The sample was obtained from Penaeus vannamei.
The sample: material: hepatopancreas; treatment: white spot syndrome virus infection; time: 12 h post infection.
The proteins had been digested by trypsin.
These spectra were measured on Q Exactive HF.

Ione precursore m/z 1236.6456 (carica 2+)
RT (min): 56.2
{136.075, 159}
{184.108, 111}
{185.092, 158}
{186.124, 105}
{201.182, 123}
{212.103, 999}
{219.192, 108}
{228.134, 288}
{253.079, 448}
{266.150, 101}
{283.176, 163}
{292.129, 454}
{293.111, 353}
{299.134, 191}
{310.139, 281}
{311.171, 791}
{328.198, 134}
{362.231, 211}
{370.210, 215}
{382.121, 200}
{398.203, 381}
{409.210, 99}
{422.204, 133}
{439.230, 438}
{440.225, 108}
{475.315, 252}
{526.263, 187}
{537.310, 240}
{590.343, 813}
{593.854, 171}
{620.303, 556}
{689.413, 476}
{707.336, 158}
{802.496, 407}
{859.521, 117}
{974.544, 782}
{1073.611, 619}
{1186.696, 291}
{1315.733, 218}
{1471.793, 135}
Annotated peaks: imm. Y = 136.075, int PN-CO = 184.108, int SP = 185.092, int PN = 212.103, int VQ = 228.134, y(2)-H2O = 292.129, y(2)-NH3 = 293.111, int SPN = 299.134, y(2) = 310.139, int PNV = 311.171, b(1) = 362.231, int SPNV = 398.203, y(3) = 409.210, int PNVQ = 439.230, b(2) = 475.315, b(3) = 590.343, y(5) = 620.303, b(4) = 689.413, y(6) = 707.336, b(5) = 802.496, b(6) = 859.521, b(7) = 974.544, b(8) = 1073.611, b(9) = 1186.696, b(10) = 1315.733, b(12)-H2O = 1471.793
Best hit: (itraq8)-GIDVLGDVIESSLYSPNVQY
Match confidence: 0.99
Alternative assignments: -
PTMs: an iTRAQ 8-plex tag on the N-terminus
Calculated monoisotopic mass: 2471.2738 Da
Bond coverage: 14 of 19
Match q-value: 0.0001
Observed mass: 2471.277 Da